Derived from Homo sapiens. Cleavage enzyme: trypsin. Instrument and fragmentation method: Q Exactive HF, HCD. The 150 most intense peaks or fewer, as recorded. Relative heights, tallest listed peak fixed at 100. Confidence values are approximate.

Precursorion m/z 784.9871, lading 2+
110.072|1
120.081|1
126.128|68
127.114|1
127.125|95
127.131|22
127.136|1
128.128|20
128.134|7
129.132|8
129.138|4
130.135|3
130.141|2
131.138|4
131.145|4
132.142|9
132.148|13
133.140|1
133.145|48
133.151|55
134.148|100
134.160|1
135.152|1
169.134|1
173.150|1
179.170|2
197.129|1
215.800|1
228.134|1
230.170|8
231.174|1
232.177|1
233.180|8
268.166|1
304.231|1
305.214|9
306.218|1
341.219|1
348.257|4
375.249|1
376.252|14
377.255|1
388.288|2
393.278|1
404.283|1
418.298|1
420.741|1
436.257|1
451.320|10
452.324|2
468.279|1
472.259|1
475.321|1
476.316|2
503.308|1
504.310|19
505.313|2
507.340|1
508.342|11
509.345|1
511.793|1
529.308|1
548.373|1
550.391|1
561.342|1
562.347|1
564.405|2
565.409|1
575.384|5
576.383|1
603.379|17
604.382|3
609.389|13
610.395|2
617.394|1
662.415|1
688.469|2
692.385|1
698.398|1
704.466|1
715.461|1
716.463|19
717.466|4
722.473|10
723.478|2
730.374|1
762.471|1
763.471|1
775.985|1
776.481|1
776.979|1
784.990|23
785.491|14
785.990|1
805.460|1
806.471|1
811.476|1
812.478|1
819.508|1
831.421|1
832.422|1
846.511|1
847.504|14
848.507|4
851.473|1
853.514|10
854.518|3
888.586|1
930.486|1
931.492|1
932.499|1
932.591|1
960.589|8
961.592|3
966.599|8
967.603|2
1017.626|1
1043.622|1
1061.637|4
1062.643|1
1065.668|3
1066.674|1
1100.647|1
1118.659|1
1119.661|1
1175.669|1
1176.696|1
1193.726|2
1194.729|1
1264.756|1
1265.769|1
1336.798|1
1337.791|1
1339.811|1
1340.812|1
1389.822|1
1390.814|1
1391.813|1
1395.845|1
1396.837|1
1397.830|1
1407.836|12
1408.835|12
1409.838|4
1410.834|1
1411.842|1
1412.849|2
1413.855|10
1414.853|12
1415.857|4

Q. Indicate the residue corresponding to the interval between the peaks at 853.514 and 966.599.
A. It works out to 113.085, which fits leucine or isoleucine (L/I) (residue mass 113.084).

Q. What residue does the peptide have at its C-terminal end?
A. K, lysine.

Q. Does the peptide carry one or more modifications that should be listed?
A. Yes, a TMTpro tag on the N-terminus and a TMTpro tag on K9.

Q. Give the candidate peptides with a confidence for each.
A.
* (tmtpro)-AQVLMLTGK(tmtpro) - 99%

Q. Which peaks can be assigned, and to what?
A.
451.320 → y1
508.342 → y2
609.389 → y3
722.473 → y4
853.514 → y5
966.599 → y6
1065.668 → y7
1193.726 → y8
376.252 → b1
504.310 → b2
603.379 → b3
716.463 → b4
847.504 → b5
960.589 → b6
1061.637 → b7
1118.659 → b8
704.466 → y4-H2O
1176.696 → y8-NH3
1043.622 → b7-H2O
1100.647 → b8-H2O
348.257 → a1
476.316 → a2
575.384 → a3
688.469 → a4
819.508 → a5
932.591 → a6
775.985 → precursor-H2O++
784.990 → precursor++
228.134 → internal QV
341.219 → internal QVL
472.259 → internal QVLM
305.214 → cleaved tag
126.128 → reporter
127.125 → reporter
127.131 → reporter
127.136 → reporter
128.128 → reporter
128.134 → reporter
129.132 → reporter
129.138 → reporter
130.135 → reporter
130.141 → reporter
131.138 → reporter
131.145 → reporter
132.142 → reporter
132.148 → reporter
133.140 → reporter
133.145 → reporter
133.151 → reporter
134.148 → reporter
134.160 → reporter
135.152 → reporter
306.218 → cleaved tag M+1
377.255 → b1 M+1
452.324 → y1 M+1
505.313 → b2 M+1
509.345 → y2 M+1
576.383 → a3 M+1
604.382 → b3 M+1
610.395 → y3 M+1
717.466 → b4 M+1
723.478 → y4 M+1
776.481 → precursor-H2O++ M+1
776.979 → precursor-H2O++ M+2
785.491 → precursor++ M+1
785.990 → precursor++ M+2
848.507 → b5 M+1
854.518 → y5 M+1
961.592 → b6 M+1
967.603 → y6 M+1
1062.643 → b7 M+1
1066.674 → y7 M+1
1119.661 → b8 M+1
1194.729 → y8 M+1

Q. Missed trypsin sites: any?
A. It has none.

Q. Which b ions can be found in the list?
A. b1, b2, b3, b4, b5, b6, b7 and b8.